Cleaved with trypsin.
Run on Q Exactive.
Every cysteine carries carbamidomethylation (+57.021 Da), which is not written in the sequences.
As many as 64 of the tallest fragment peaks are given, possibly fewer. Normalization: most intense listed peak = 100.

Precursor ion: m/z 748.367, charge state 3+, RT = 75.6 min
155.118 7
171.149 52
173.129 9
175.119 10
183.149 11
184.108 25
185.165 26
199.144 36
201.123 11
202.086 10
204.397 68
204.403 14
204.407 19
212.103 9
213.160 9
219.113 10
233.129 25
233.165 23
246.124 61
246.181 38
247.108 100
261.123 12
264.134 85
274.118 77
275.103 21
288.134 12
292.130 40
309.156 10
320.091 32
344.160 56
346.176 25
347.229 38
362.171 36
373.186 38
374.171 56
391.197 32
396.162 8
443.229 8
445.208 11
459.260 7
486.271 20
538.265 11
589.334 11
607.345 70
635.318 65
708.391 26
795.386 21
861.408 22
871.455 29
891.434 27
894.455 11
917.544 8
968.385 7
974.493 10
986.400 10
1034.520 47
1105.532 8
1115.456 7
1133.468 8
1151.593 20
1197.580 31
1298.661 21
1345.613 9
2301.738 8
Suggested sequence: QYVLFSGNHYYYTPYTVK
Probability correct: 99%
Modifications: none; Formula: C109H147N23O29; Explained intensity: 53%; Stretches of unproven order: Q1-Y2, L4-H9, P14-Y15, V17-K18
Peaks accounted for:
155.118 7 ?
171.149 52 ?
173.129 9 int. TV-CO
175.119 10 ?
183.149 11 ?
184.108 25 ?
185.165 26 int. VL-CO
199.144 36 ?
201.123 11 int. TV
202.086 10 ?
204.397 68 ?
204.403 14 ?
204.407 19 ?
212.103 9 ?
213.160 9 int. VL
219.113 10 ?
233.129 25 int. PY-CO
233.165 23 ?
246.124 61 ?
246.181 38 y2
247.108 100 ?
261.123 12 int. PY
264.134 85 a2
274.118 77 b2-H2O
275.103 21 b2-NH3
288.134 12 ?
292.130 40 b2
309.156 10 ?
320.091 32 ?
344.160 56 int. YTP-H2O
346.176 25 ?
347.229 38 y3
362.171 36 int. YTP
373.186 38 b3-H2O
374.171 56 b3-NH3
391.197 32 b3
396.162 8 int. SGNH
443.229 8 ?
445.208 11 ?
459.260 7 ?
486.271 20 b4-H2O
538.265 11 ?
589.334 11 y5-H2O
607.345 70 y5
635.318 65 ?
708.391 26 y6
795.386 21 ?
861.408 22 y14-H2O++
871.455 29 y7
891.434 27 b8-H2O
894.455 11 ?
917.544 8 ?
968.385 7 ?
974.493 10 ?
986.400 10 ?
1034.520 47 y8
1105.532 8 ?
1115.456 7 ?
1133.468 8 ?
1151.593 20 ?
1197.580 31 y9
1298.661 21 ?
1345.613 9 ?
2301.738 8 ?